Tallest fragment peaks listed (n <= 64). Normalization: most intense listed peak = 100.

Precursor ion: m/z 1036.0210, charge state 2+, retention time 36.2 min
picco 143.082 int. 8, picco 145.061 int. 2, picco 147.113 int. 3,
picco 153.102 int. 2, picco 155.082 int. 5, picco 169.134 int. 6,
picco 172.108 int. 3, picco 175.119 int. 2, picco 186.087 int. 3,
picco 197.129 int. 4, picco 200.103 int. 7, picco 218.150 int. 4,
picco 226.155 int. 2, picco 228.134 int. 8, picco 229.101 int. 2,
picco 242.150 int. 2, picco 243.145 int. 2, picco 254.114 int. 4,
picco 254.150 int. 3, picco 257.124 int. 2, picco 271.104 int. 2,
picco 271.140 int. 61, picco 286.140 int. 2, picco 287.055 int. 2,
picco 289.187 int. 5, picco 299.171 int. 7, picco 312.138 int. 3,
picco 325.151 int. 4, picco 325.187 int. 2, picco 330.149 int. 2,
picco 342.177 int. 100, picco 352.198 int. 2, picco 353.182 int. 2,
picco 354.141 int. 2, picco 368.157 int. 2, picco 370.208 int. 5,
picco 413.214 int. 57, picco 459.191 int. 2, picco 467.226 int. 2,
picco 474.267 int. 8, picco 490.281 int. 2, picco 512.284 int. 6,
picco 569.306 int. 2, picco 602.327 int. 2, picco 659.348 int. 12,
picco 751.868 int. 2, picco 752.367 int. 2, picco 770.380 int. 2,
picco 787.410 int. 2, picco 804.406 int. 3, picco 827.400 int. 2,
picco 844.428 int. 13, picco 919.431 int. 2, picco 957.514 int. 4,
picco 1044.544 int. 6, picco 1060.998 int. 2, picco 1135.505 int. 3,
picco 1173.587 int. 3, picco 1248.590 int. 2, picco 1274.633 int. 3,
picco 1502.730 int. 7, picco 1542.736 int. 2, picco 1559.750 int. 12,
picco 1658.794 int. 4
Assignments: b1 (143.082); y1 (147.113); int(GP) (155.082); int(QA-CO) (172.108); int(GQ) (186.087); int(QA) (200.103); y2 (218.150); int(AVG) (228.134); int(PM) (229.101); int(AAV) (242.150); a2 (243.145); b2-NH3 (254.114); int(VGP) (254.150); int(GQA) (257.124); b2 (271.140); y3 (289.187); int(LGQ) (299.171); int(PMT-H2O) (312.138); b3-NH3 (325.151); int(AVGP) (325.187); int(PMT) (330.149); b3 (342.177); int(QAAV) (370.208); b4 (413.214); int(PMTE) (459.191); y5 (474.267); b5 (512.284); b6 (569.306); y6 (602.327); y7 (659.348); y15^2 (751.868); y15^2 13C (752.367); y8-NH3 (770.380); y8 (787.410); y9-NH3 (827.400); y9 (844.428); y10 (957.514); y11 (1044.544); y12 (1173.587); y13 (1274.633); y15 (1502.730); y16-NH3 (1542.736); y16 (1559.750)
Sequences that fit:
1. [Carbamyl]-VQAAVGPMTESLGQGQGQAAK	very likely
Modifications: carbamylation on the N-terminus
Calculated monoisotopic mass: 2070.0164 Da
Mass error: +5.3 ppm
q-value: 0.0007
Observed mass: 2070.027 Da

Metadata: The protease here was trypsin. Fragmentation was carried out by HCD, with Q Exactive as the instrument.